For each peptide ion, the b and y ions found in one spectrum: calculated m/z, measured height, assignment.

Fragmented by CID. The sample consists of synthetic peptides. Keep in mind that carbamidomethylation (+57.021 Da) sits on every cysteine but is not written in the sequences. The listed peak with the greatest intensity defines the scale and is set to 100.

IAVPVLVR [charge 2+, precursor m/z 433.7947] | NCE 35
175.119   0.3 "y1", 185.128   24.9 "b2", 274.187   0.7 "y2", 284.197   32.4 "b3", 292.200   13.8 "y5++",
341.734   29.7 "y6++", 377.253   0.1 "y7++", 381.250   0.4 "b4", 387.271   1.2 "y3", 480.318   0.4 "b5",
486.340   1.2 "y4", 583.393   100.0 "y5", 593.402   0.6 "b6", 682.461   19.5 "y6", 692.471   0.5 "b7",
753.498   2.6 "y7"

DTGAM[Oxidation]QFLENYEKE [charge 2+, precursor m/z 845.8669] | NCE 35
274.103   3.0 "b3", 276.155   30.5 "y2", 345.140   7.7 "b4", 405.198   23.0 "y3", 492.176   15.4 "b5",
536.253   5.0 "y8++", 568.261   45.0 "y4", 600.283   2.7 "y9++", 620.234   16.6 "b6", 673.800   25.5 "y10++",
682.304   100.0 "y5", 709.319   9.7 "y11++", 737.830   52.7 "y12++", 767.303   45.3 "b7", 772.340   16.8 "b13++",
788.353   28.9 "y13++", 811.347   97.9 "y6", 880.387   51.5 "b8", 924.431   78.6 "y7", 1009.430   55.3 "b9",
1071.499   63.7 "y8", 1123.472   29.9 "b10", 1199.558   48.6 "y9", 1286.536   38.3 "b11", 1346.593   31.3 "y10",
1415.578   68.1 "b12", 1417.630   5.9 "y11", 1474.652   6.4 "y12", 1543.673   1.0 "b13"

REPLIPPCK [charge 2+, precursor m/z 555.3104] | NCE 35
251.128   0.1 "y4++", 286.151   2.1 "b2", 305.190   0.2 "b5++", 307.143   2.0 "y2", 353.716   1.5 "b6++",
364.212   0.1 "y6++", 383.204   0.9 "b3", 402.242   0.4 "b7++", 404.196   5.6 "y3", 412.739   0.2 "y7++",
477.260   0.2 "y8++", 482.258   0.6 "b8++", 496.288   4.6 "b4", 501.249   86.7 "y4", 609.372   100.0 "b5",
614.333   1.5 "y5", 706.425   4.1 "b6", 727.417   0.2 "y6", 803.477   0.4 "b7", 824.470   3.0 "y7",
953.512   0.7 "y8", 963.508   5.4 "b8"

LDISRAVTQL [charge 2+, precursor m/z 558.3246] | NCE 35
229.118   4.2 "b2", 260.160   8.2 "y2", 328.690   0.1 "b6++", 342.202   2.2 "b3", 344.211   8.2 "y6++",
361.208   37.7 "y3", 428.748   4.1 "b8++", 429.234   2.2 "b4", 444.269   13.7 "y8++", 460.277   3.4 "y4",
492.777   50.8 "b9++", 501.783   2.2 "y9++", 531.314   4.2 "y5", 585.336   7.4 "b5", 656.373   8.8 "b6",
687.415   3.6 "y6", 755.441   100.0 "b7", 774.447   12.0 "y7", 856.489   27.3 "b8", 887.531   8.5 "y8",
984.547   8.3 "b9", 1002.558   1.7 "y9"

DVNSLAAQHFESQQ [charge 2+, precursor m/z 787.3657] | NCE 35
275.135   2.8 "y2", 329.146   1.6 "b3", 362.167   25.8 "y3", 416.178   2.4 "b4", 452.201   0.1 "y7++",
487.720   0.2 "y8++", 491.210   1.8 "y4", 523.239   0.1 "y9++", 529.262   4.9 "b5", 542.265   0.5 "b10++",
579.781   0.2 "y10++", 600.299   8.4 "b6", 606.786   5.0 "b11++", 623.297   0.9 "y11++", 638.278   5.4 "y5",
650.302   2.6 "b12++", 671.336   8.5 "b7", 680.318   6.6 "y12++", 714.331   10.9 "b13++", 729.852   3.0 "y13++",
775.337   9.5 "y6", 799.394   1.7 "b8", 903.396   6.3 "y7", 936.453   7.5 "b9", 974.433   25.3 "y8",
1045.470   28.7 "y9", 1083.522   9.2 "b10", 1158.554   3.0 "y10", 1212.564   100.0 "b11", 1245.586   2.9 "y11",
1299.596   16.8 "b12", 1359.629   0.3 "y12", 1427.655   25.5 "b13"

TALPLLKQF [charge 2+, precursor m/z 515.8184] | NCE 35
166.086   7.6 "y1", 173.092   16.4 "b2", 268.166   0.7 "y4++", 286.176   33.3 "b3", 294.145   4.9 "y2",
324.708   0.5 "y5++", 369.250   0.5 "b7++", 373.234   13.3 "y6++", 383.229   1.9 "b4", 422.240   9.8 "y3",
429.776   34.3 "y7++", 433.279   13.5 "b8++", 465.295   0.5 "y8++", 496.313   4.4 "b5", 535.324   4.9 "y4",
609.397   12.3 "b6", 648.408   1.5 "y5", 737.492   7.8 "b7", 745.461   100.0 "y6", 858.545   8.9 "y7",
865.551   14.8 "b8"

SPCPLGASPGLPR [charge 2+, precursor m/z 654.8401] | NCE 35
185.092   0.2 "b2", 272.172   10.4 "y2", 313.685   0.2 "y6++", 345.123   8.5 "b3", 349.203   0.2 "y7++",
385.256   1.0 "y3", 434.256   1.5 "y9++", 442.175   2.0 "b4", 442.277   2.0 "y4", 482.782   7.9 "y10++",
539.330   23.5 "y5", 555.260   10.5 "b5", 562.798   100.0 "y11++", 611.324   7.7 "y12++", 612.281   5.0 "b6",
626.362   23.8 "y6", 683.318   6.8 "b7", 697.399   13.4 "y7", 754.421   33.8 "y8", 770.350   6.3 "b8",
867.403   6.0 "b9", 867.505   6.0 "y9", 924.424   0.4 "b10", 964.557   78.3 "y10", 1037.508   9.7 "b11",
1124.588   8.0 "y11", 1134.561   3.7 "b12"

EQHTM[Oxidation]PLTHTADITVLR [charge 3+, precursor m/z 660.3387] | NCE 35
198.087   1.5 "b3++", 258.108   10.0 "b2", 288.203   9.3 "y2", 301.205   0.9 "y5++", 322.129   1.9 "b5++",
370.655   3.3 "b6++", 387.271   14.8 "y3", 394.237   5.0 "y7++", 395.167   11.5 "b3", 427.197   7.1 "b7++",
477.721   3.2 "b8++", 488.319   22.4 "y4", 496.215   13.7 "b4", 513.291   40.9 "y9++", 546.251   24.1 "b9++",
563.814   25.7 "y10++", 596.774   17.9 "b10++", 601.403   63.3 "y5", 620.356   27.5 "y11++", 632.293   16.8 "b11++",
643.250   74.4 "b5", 668.883   63.2 "y12++", 716.430   44.9 "y6", 740.303   4.4 "b6", 742.401   67.6 "y13++",
746.348   22.7 "b13++", 787.467   70.0 "y7", 792.924   99.3 "y14++", 846.406   5.8 "b15++", 853.387   5.0 "b7",
861.454   100.0 "y15++", 888.515   73.5 "y8", 902.949   4.7 "b16++", 925.483   2.7 "y16++", 954.435   5.1 "b8",
1025.574   16.9 "y9", 1091.494   2.6 "b9", 1126.621   7.1 "y10", 1192.542   1.2 "b10", 1239.706   0.2 "y11"

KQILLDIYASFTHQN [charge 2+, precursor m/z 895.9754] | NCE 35
257.161   1.8 "b2", 261.119   1.0 "y2", 370.245   10.6 "b3", 398.178   12.6 "y3", 483.329   16.1 "b4",
484.217   1.4 "y8++", 494.297   0.6 "b8++", 499.226   10.4 "y4", 573.332   1.4 "b10++", 596.413   33.0 "b5",
598.273   2.5 "y10++", 646.294   20.1 "y5", 697.390   1.9 "b12++", 711.357   42.2 "y12++", 711.440   42.2 "b6",
733.326   39.9 "y6", 765.919   16.9 "b13++", 767.899   3.6 "y13++", 804.363   42.8 "y7", 824.524   47.8 "b7",
829.949   100.0 "b14++", 831.928   12.7 "y14++", 967.427   76.1 "y8", 987.587   31.4 "b8", 1058.625   38.5 "b9",
1080.511   56.7 "y9", 1145.656   21.8 "b10", 1195.538   68.3 "y10", 1292.725   17.1 "b11", 1308.622   34.8 "y11",
1393.773   21.7 "b12", 1421.706   27.3 "y12", 1530.832   17.4 "b13", 1534.790   21.6 "y13", 1662.849   4.3 "y14"

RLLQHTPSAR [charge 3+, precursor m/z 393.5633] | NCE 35
167.098   0.1 "y3++", 175.119   1.7 "y1", 192.142   0.1 "b3++", 215.624   7.5 "y4++", 246.156   1.2 "y2",
256.171   0.8 "b4++", 266.148   8.6 "y5++", 270.192   0.8 "b2", 324.701   32.6 "b5++", 333.188   3.6 "y3",
334.677   5.1 "y6++", 375.224   92.7 "b6++", 383.277   3.0 "b3", 423.751   0.2 "b7++", 430.241   100.0 "y4",
455.249   0.4 "y8++", 467.267   2.0 "b8++", 502.785   3.1 "b9++", 511.335   25.1 "b4", 531.289   15.3 "y5",
648.394   7.2 "b5", 668.347   1.2 "y6", 749.442   1.3 "b6", 796.406   0.1 "y7"

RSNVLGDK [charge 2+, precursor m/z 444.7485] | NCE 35
147.113   20.8 "y1", 216.626   0.9 "y4++", 229.130   1.1 "b4++", 244.140   10.5 "b2", 262.140   12.3 "y2",
266.160   0.3 "y5++", 319.161   34.8 "y3", 323.182   2.2 "y6++", 358.183   7.0 "b3", 366.698   4.0 "y7++",
371.696   7.1 "b7++", 432.245   38.8 "y4", 457.252   30.1 "b4", 531.314   7.8 "y5", 570.336   63.1 "b5",
627.357   35.8 "b6", 645.357   19.7 "y6", 732.389   5.3 "y7", 742.384   100.0 "b7"